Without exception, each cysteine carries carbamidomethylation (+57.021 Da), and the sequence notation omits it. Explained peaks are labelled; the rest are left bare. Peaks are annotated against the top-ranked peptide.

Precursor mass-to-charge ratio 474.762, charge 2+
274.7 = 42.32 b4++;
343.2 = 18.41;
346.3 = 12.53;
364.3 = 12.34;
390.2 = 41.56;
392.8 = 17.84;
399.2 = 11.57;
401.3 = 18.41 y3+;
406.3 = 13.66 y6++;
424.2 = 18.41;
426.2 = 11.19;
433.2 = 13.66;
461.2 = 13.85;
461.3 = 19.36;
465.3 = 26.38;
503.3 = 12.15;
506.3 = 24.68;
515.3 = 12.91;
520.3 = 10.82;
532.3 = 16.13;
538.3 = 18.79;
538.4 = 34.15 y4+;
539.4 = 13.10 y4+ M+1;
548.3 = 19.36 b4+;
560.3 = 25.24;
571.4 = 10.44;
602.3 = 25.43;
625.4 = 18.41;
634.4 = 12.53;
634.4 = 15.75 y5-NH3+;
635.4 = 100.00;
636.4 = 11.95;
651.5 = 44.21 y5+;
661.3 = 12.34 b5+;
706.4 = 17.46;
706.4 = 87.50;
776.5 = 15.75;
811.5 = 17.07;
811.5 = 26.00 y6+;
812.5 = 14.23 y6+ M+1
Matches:
1. HCIHLLR (prob. 0.99)
Modifications: only the fixed ones; Monoisotopic mass: 947.5123 Da; Matched intensity: 28%; Cleavages seen: 5 of 6; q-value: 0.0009; Species: Saccharomyces cerevisiae; Measured neutral mass: 947.509 Da; Order not shown by the fragments: L6-R7

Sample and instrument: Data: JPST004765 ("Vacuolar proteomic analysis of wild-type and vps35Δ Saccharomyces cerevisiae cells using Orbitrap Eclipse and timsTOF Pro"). The sample analysed here came from Saccharomyces cerevisiae. Conditions of this sample: strain: BY4741; material: isolated vacuoles; genotype: vps35 deletion; time: stationary phase. Proteins were cut into peptides with trypsin. The fragment scans are low resolution (about ±0.5 m/z).